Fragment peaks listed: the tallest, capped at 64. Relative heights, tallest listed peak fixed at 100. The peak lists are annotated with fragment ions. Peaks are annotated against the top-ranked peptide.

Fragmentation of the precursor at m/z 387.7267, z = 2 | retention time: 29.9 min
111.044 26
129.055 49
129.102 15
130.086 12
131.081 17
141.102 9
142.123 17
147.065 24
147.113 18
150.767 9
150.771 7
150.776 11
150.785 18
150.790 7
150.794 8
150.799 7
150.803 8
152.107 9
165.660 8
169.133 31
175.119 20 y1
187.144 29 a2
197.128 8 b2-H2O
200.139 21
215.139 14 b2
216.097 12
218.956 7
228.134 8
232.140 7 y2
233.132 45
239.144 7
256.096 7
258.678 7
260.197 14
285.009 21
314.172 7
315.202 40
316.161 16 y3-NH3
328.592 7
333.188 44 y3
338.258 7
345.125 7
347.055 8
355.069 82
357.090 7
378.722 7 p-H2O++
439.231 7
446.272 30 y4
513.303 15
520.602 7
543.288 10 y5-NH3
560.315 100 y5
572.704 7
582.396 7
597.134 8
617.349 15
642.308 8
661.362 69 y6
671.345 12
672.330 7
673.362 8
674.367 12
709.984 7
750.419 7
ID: LTNITGR, probability 99%
Modifications: none; Calculated mass: 773.4396 Da; Precursor mass error: -0.9 ppm; Bonds covered: 6 of 6; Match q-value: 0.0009; Order not shown by the fragments: none

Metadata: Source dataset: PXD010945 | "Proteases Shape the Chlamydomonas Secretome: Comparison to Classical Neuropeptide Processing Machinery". The sample was obtained from Chlamydomonas reinhardtii. Sample conditions: material: soluble secretome of mating gametes; extract: SDS-PAGE gel slice, tryptic digest. Proteins were cut into peptides with trypsin. MS instrument: Orbitrap Fusion.